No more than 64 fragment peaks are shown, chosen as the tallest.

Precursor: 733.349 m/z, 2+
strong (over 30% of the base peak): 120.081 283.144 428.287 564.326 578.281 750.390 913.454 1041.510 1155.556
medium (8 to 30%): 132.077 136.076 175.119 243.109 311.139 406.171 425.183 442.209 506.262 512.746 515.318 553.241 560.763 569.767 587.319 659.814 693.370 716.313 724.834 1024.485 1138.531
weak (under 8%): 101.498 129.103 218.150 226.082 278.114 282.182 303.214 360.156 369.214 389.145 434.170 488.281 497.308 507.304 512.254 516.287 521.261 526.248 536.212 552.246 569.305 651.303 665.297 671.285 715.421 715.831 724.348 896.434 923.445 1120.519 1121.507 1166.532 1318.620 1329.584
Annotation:
- 175.119: y_1
- 303.214: y_2
- 507.304: y_4
- 564.326: y_5
- 693.370: y_6
- 750.390: y_7
- 913.454: y_8
- 1041.510: y_9
- 521.261: y_9²⁺
- 1155.556: y_10
- 578.281: y_10²⁺
- 1318.620: y_11
- 659.814: y_11²⁺
- 311.139: b_2
- 425.183: b_3
- 553.241: b_4
- 896.434: y_8-NH3
- 1024.485: y_9-NH3
- 512.254: y_9-H2O²⁺
- 512.746: y_9-NH3²⁺
- 1138.531: y_10-NH3
- 569.767: y_10-NH3²⁺
- 651.303: y_11-NH3²⁺
- 536.212: b_4-NH3
- 283.144: a_2
- 724.348: precursor-H2O²⁺
- 724.834: precursor-NH3²⁺
- 243.109: int NQ
- 278.114: int YN
- 406.171: int YNQ
- 120.081: imm F
- 136.076: imm Y
Potential peptides: {"FYNQYGEGGFKR": 0.99}
Elemental formula: C68H92N18O19
Monoisotopic mass: 1464.6786 Da
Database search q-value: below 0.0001
Source protein: Type I phosphodiesterase/nucleotide pyrophosphatase (Celly_2080, F0REC6)
Location: 66-77
Protein's organism: Cellulophaga lytica
Residues the ladder does not order: G9-F10

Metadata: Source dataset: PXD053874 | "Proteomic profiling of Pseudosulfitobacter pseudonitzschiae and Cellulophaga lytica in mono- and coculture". The study's record names Cellulophaga lytica and Pseudosulfitobacter pseudonitzschiae. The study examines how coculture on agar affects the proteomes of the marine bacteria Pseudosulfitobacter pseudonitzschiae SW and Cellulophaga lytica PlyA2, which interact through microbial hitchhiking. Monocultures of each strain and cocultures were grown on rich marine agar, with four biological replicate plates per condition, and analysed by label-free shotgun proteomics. Recorded for this sample: material: cells from agar colonies; medium: RMAR agar (1.2% agar). Digestion was done with trypsin. Measured on Orbitrap Exploris 480 (HCD).